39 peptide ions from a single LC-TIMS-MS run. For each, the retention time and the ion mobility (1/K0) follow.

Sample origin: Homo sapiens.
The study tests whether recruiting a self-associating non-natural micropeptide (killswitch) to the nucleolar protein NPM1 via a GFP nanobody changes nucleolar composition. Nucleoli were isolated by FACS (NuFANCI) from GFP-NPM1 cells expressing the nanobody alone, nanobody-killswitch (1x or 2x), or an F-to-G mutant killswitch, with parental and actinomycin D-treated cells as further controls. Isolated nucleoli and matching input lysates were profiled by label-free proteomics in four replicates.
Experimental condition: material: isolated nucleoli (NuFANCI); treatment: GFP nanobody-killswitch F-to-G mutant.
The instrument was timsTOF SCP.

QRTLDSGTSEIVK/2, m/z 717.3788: 19.0 min, 1/K0 0.988
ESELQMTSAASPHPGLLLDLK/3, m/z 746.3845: 45.4 min, 1/K0 0.975
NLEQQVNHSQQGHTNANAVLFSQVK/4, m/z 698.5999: 30.1 min, 1/K0 0.923
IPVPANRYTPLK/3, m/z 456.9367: 28.0 min, 1/K0 0.788
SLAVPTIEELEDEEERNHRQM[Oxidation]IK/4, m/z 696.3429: 38.8 min, 1/K0 0.922
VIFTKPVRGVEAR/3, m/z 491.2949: 21.8 min, 1/K0 0.829
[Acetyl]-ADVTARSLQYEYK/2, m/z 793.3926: 31.5 min, 1/K0 1.067
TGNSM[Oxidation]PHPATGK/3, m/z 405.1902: 10.5 min, 1/K0 0.721
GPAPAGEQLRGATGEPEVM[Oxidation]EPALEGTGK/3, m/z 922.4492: 30.2 min, 1/K0 0.984
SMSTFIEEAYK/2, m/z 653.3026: 38.4 min, 1/K0 0.932
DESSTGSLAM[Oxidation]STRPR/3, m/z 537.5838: 14.8 min, 1/K0 0.825
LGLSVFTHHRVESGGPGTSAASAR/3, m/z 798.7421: 27.7 min, 1/K0 0.999
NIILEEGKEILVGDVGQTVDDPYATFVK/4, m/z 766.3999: 55.1 min, 1/K0 0.994
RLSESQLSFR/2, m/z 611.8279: 24.3 min, 1/K0 0.941
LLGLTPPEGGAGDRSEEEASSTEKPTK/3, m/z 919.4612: 29.2 min, 1/K0 1.139
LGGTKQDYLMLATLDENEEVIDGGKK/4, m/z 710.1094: 44.1 min, 1/K0 0.942
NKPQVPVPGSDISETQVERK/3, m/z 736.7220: 25.2 min, 1/K0 0.947
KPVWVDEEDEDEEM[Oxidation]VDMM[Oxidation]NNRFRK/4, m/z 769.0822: 41.7 min, 1/K0 0.940
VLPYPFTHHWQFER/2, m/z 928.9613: 40.7 min, 1/K0 1.156
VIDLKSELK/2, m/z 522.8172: 27.5 min, 1/K0 0.878
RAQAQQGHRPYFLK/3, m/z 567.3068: 15.8 min, 1/K0 0.866
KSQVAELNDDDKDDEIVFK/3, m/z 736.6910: 29.6 min, 1/K0 0.922
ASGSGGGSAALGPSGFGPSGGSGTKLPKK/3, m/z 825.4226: 24.1 min, 1/K0 1.023
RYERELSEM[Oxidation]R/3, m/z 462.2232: 15.4 min, 1/K0 0.751
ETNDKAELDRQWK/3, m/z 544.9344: 16.9 min, 1/K0 0.823
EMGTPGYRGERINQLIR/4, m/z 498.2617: 29.3 min, 1/K0 0.853
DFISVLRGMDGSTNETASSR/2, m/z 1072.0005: 46.2 min, 1/K0 1.225
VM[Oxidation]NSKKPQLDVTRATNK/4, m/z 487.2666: 13.7 min, 1/K0 0.777
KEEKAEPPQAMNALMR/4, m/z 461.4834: 26.4 min, 1/K0 0.785
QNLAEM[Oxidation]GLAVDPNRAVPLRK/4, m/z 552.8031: 32.4 min, 1/K0 0.825
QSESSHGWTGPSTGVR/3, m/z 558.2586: 18.3 min, 1/K0 0.781
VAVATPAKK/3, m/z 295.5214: 11.7 min, 1/K0 0.647
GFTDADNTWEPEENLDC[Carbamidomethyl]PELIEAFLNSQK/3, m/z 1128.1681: 61.6 min, 1/K0 1.258
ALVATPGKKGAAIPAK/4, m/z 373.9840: 18.1 min, 1/K0 0.739
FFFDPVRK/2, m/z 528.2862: 35.3 min, 1/K0 0.862
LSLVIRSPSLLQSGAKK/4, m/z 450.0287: 37.4 min, 1/K0 0.779
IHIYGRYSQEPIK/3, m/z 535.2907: 22.6 min, 1/K0 0.852
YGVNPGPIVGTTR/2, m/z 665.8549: 29.2 min, 1/K0 0.956
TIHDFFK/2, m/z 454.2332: 26.9 min, 1/K0 0.804